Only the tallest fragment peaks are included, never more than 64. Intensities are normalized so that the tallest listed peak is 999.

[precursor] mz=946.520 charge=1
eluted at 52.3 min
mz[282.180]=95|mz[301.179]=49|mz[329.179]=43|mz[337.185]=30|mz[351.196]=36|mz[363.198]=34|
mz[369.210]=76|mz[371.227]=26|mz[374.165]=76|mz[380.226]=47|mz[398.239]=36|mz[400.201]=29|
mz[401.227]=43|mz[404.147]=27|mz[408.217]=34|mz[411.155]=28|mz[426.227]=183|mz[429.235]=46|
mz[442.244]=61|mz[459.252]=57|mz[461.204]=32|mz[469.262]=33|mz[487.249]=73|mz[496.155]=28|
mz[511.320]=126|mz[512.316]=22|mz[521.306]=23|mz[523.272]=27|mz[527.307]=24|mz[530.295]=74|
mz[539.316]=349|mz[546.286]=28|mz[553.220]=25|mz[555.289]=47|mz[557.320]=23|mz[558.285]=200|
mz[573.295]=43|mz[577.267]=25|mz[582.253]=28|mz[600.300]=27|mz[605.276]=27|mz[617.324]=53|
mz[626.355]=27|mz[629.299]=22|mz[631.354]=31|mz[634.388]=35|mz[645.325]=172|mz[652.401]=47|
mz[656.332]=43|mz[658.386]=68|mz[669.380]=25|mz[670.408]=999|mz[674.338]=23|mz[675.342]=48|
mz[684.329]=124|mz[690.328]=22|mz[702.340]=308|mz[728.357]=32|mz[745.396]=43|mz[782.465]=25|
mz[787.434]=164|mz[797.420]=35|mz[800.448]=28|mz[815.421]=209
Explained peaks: 282.180 internal-PLA, 329.179 internal-LASG, 369.210 internal-PLAS, 371.227 y4-H2O, 374.165 b3, 426.227 internal-PLASG, 459.252 a4, 487.249 b4, 530.295 a5, 539.316 internal-PLASGI, 558.285 b5, 617.324 a6, 645.325 b6, 652.401 y7-H2O, 670.408 y7, 674.338 a7, 684.329 b7-H2O, 702.340 b7, 787.434 a8, 797.420 b8-H2O, 815.421 b8
Shortlist:
1) FEPLASGIL - 99%
Calculated mass: 945.5171 Da; Cleavages seen: 7 of 8; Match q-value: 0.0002

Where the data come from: The sample was sourced from Homo sapiens. Sample conditions: material: pleural effusion cells; clinical group: epithelioid malignant pleural mesothelioma; extract: HLA class I peptides (W6/32 immunoprecipitation). Peptides analyzed as is, no protease digest. Acquisition was done on Bruker Daltonics timsTOF series.